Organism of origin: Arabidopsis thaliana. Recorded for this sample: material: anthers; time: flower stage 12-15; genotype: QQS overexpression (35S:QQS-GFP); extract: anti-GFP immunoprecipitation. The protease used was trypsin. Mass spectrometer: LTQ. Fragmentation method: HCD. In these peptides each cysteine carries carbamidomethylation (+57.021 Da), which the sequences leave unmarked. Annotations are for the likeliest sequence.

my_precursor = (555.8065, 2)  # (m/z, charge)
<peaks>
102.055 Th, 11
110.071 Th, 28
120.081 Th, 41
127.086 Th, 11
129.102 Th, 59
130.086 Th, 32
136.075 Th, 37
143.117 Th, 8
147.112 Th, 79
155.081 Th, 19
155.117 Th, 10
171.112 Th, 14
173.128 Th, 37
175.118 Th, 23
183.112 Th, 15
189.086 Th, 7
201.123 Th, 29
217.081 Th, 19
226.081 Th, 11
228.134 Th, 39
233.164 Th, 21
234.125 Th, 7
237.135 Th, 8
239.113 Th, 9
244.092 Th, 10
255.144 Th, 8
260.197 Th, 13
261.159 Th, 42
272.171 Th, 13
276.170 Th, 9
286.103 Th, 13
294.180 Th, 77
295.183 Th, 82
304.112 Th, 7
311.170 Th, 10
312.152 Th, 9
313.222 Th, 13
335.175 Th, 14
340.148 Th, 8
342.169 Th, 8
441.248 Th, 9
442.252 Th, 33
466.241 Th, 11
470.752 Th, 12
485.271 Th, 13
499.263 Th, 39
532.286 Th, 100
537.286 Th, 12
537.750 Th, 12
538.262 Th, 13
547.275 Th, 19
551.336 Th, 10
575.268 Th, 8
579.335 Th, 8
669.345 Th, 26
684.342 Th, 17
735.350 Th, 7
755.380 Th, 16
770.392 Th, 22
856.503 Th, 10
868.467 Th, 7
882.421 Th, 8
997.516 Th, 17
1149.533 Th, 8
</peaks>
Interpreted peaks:
y4: 532.286
y9²⁺: 499.263
b3: 228.134
Imm-Y: 136.075
Imm-H: 110.071
y5: 669.345
y1: 175.118
y6: 770.392
y9: 997.516
y5²⁺: 335.175
b2: 171.112
y2: 272.171
y8²⁺: 470.752
a2: 143.117
y2-NH3: 255.144
Peptide call: IGGLTHPYPR, probability 0.99
PTMs: none | Calculated mass: 1109.5982 Da | Error: +0.2 ppm | Matched intensity: 30% | Neutral mass: 1109.598 Da | Peptide ends: one end was not made by the enzyme | Order taken from the database: P7-Y8